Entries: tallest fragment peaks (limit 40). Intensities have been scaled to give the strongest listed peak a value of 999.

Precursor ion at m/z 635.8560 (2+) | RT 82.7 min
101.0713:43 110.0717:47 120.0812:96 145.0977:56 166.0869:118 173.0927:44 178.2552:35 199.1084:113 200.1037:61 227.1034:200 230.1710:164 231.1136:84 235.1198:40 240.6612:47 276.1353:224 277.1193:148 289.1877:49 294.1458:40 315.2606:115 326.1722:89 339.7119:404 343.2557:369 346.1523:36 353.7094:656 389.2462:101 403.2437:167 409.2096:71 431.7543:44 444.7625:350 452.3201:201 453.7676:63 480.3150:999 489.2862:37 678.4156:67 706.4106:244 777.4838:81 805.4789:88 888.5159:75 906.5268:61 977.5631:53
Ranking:
1) [TMT6plex]-LHPEVTAQF (confidence 99%)
Monoisotopic mass: 1269.6920 Da | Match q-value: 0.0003 | From protein: Large ribosomal subunit protein bL9 (rplI, B8G0I9) | Position in protein: 133-141 | Protein's organism: Desulfitobacterium hafniense | Termini: one end was not made by the enzyme | Stretches of unproven order: P3-E4
Peak annotations:
immonium Q 101.0713
immonium H 110.0717
immonium F 120.0812
internal TA-CO 145.0977
y(1)+ 166.0869
internal TA 173.0927
internal PE-CO 199.1084
internal AQ 200.1037
internal PE 227.1034
intact tag 230.1710
internal HP 235.1198
y(2)-H2O+ 276.1353
y(2)-NH3+ 277.1193
y(2)+ 294.1458
a(1)+ 315.2606
internal PEV 326.1722
b(1)+ 343.2557
b(4)++ 353.7094
b(5)++ 403.2437
b(6)-H2O++ 444.7625
a(2)+ 452.3201
b(6)++ 453.7676
b(2)+ 480.3150
b(7)++ 489.2862
a(4)+ 678.4156
b(4)+ 706.4106
a(5)+ 777.4838
b(5)+ 805.4789
b(6)-H2O+ 888.5159
b(6)+ 906.5268
b(7)+ 977.5631

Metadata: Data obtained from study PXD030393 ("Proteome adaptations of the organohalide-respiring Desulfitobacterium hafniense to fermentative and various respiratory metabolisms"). The origin of the sample is Desulfitobacterium hafniense DCB-2. Sample details: strain: DCB-2; material: cells; extract: OFF-Gel peptide fraction; fraction: 04. Digestion protease: trypsin. Instrument = Orbitrap Fusion Lumos; fragmentation = HCD.